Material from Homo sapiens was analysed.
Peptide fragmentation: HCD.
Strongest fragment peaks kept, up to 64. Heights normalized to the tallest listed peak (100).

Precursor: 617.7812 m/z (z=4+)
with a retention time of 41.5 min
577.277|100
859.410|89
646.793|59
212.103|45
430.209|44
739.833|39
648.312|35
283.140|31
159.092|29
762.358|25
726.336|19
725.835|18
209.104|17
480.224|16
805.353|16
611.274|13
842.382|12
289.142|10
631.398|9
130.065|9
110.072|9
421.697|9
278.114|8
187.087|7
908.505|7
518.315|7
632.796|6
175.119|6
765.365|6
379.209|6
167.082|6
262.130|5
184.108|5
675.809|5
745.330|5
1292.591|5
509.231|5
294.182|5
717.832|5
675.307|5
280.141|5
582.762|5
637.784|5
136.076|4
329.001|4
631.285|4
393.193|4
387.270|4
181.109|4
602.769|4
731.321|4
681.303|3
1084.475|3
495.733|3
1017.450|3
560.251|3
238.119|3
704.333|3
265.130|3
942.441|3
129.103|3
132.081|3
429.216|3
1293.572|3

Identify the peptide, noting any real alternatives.
HAAVNSGQHDFGAWMPNAPSSMR, probability 99%

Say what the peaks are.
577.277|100 [y5]
859.410|89 [y8]
646.793|59 [b13^2]
212.103|45 [int PN]
430.209|44 [y8^2]
739.833|39 [b14^2]
648.312|35 [y6]
283.140|31 [int PNA]
159.092|29 [W immonium]
762.358|25 [y7]
726.336|19 [y13^2]
725.835|18 [none]
209.104|17 [b2]
480.224|16 [y4]
805.353|16 [b15^2]
611.274|13 [b12^2]
842.382|12 [y8-17]
289.142|10 [y5^2]
631.398|9 [none]
130.065|9 [none]
110.072|9 [H immonium]
421.697|9 [y8-17^2]
278.114|8 [none]
187.087|7 [none]
908.505|7 [none]
518.315|7 [none]
632.796|6 [none]
175.119|6 [y1]
765.365|6 [b8]
379.209|6 [b4]
167.082|6 [none]
262.130|5 [b3-18]
184.108|5 [int PN-28]
675.809|5 [none]
745.330|5 [y7-17]
1292.591|5 [none]
509.231|5 [b10^2]
294.182|5 [none]
717.832|5 [none]
675.307|5 [none]
280.141|5 [b3]
582.762|5 [b11^2]
637.784|5 [b13-18^2]
136.076|4 [none]
329.001|4 [none]
631.285|4 [b18^3]
393.193|4 [y3]
387.270|4 [none]
181.109|4 [a2]
602.769|4 [none]
731.321|4 [b14-17^2]
681.303|3 [none]
1084.475|3 [none]
495.733|3 [y9^2]
1017.450|3 [b10]
560.251|3 [y5-17]
238.119|3 [none]
704.333|3 [none]
265.130|3 [none]
942.441|3 [none]
129.103|3 [none]
132.081|3 [none]
429.216|3 [none]
1293.572|3 [none]

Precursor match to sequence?
By calculation the m/z is 617.7800, which means an error of +1.9 ppm.

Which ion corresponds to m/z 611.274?
The m/z 611.274 peak is b12^2, meaning the first 12 residues (HAAVNSGQHDFG), charge 2+.

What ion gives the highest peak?
The ion at m/z 577.277 is y5, corresponding to the last 5 residues (PSSMR), charge 1+.